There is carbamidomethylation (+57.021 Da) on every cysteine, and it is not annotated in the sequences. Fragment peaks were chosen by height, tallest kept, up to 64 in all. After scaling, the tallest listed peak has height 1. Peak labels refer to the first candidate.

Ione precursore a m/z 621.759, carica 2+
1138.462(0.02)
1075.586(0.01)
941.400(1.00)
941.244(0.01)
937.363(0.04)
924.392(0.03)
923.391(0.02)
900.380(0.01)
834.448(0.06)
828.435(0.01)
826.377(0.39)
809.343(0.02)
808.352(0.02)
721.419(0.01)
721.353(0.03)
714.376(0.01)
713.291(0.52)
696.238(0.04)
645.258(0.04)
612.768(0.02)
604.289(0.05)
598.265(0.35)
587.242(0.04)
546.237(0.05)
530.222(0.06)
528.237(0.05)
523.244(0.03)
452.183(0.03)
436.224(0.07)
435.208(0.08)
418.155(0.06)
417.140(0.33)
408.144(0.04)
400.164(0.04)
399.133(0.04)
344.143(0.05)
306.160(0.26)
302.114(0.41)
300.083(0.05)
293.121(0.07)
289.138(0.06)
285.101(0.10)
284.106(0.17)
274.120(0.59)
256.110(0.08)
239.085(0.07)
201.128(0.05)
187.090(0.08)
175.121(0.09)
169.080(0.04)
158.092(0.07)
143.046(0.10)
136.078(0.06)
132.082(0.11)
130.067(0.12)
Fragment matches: y1 +R = 175.121; y2 +M = 306.160; y3 +E = 435.208; y4 +Y = 598.265; y5 +D = 713.291; y6 +L = 826.377; y7 +D = 941.400; b2 +DW = 302.114; b3 +D = 417.140; b4 +L = 530.222; b5 +D = 645.258; b7 +YE = 937.363; y1-NH3 = 158.092; y2-NH3 = 289.138; y6-H2O = 808.352; y6-NH3 = 809.343; y7-H2O = 923.391; y7-NH3 = 924.392; b2-H2O = 284.106; b3-H2O = 399.133; a2 = 274.120; int. DLD = 344.143; immonium Y = 136.078
Proposed peptide: DWDLDYEMR (high, 99%)
Calculated monoisotopic mass: 1241.5023 Da
Explained intensity: 75%
Stretches of unproven order: D1-W2

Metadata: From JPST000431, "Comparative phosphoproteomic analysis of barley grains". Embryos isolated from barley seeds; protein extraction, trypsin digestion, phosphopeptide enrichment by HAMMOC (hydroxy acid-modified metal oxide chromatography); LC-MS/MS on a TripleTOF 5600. Recorded for this sample: organism: Hordeum vulgare; material: seed embryo; extract: phosphopeptide enrichment (HAMMOC). Proteins were proteolysed with trypsin. Measured on TripleTOF 5600.